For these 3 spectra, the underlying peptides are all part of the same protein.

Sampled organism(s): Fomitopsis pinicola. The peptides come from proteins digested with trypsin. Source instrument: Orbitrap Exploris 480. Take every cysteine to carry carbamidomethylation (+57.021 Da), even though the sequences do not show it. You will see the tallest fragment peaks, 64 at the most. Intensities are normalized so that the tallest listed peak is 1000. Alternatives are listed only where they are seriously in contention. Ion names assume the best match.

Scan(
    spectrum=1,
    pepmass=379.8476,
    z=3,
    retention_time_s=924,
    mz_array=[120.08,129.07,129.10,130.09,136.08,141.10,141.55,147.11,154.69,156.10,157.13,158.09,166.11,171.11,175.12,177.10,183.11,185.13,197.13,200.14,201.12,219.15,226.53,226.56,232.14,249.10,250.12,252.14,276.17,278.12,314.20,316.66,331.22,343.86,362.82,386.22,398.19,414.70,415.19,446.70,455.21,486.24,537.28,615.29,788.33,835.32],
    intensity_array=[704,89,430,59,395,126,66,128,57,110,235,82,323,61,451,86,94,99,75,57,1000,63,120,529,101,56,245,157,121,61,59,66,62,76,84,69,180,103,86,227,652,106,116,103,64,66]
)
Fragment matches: y1 +R 175.12; y2 +R 331.22; y2^2 166.11; y4^2 +GD 252.14; y5^2 +E 316.66; y6^2 +Y 398.19; y7^2 +N 455.21; y1-NH3 158.09; y2-NH3 314.20; y4-NH3 486.24; y5-NH3 615.29; y7-NH3^2 446.70; a2 201.12; int. NY-CO 250.12; int. NY 278.12; imm. Y 136.08
Shortlist:
1. DINYEGDRR, 99%

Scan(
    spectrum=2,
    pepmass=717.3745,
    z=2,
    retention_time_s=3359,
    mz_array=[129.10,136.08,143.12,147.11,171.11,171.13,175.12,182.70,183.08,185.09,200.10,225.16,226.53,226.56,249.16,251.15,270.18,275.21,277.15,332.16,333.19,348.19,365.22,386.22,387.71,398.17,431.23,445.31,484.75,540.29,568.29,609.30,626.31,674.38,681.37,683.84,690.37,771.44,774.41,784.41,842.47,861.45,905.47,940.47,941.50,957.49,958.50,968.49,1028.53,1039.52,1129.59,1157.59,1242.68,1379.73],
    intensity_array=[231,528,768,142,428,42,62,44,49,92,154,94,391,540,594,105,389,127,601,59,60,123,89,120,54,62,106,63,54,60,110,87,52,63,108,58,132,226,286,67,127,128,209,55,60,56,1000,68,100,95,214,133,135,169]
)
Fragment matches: y1 +K 147.11; y2 +W 333.19; y7 774.41; y7^2 387.71; y8 +S 861.45; y8^2 431.23; y9 +P 958.50; y11 +AQ 1157.59; b2 +YL 277.15; b3 +A 348.19; y1-H2O 129.10; a2 249.16; imm. Y 136.08
Shortlist:
1. YLAQPSPSGSLWK, 99%

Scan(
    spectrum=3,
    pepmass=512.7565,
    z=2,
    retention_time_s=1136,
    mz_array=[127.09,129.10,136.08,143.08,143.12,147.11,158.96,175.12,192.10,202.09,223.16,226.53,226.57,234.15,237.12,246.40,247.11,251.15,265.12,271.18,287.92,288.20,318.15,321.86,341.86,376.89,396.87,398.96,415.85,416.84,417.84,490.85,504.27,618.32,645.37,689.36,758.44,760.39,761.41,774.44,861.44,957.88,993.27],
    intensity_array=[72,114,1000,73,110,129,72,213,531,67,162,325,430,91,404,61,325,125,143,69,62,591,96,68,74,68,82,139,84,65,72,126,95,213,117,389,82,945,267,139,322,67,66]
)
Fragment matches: y1 +R 175.12; y2 +I 288.20; y5 +NTD 618.32; y6 +A 689.36; y7 +A 760.39; y8 +T 861.44; b2 +YT 265.12; y2-NH3 271.18; b2-H2O 247.11; b3-H2O 318.15; a2 237.12; int. AA 143.08; imm. Y 136.08
Shortlist:
1. YTAANTDIR, 99%

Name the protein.
Amine oxidase (FOMPIDRAFT_102040, S8EXF9, Fomitopsis schrenkii).

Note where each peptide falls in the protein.
YTAANTDIR (47-55), YLAQPSPSGSLWK (231-243), DINYEGDRR (573-581).

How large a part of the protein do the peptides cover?
4% of the protein: 31 of 740 residues.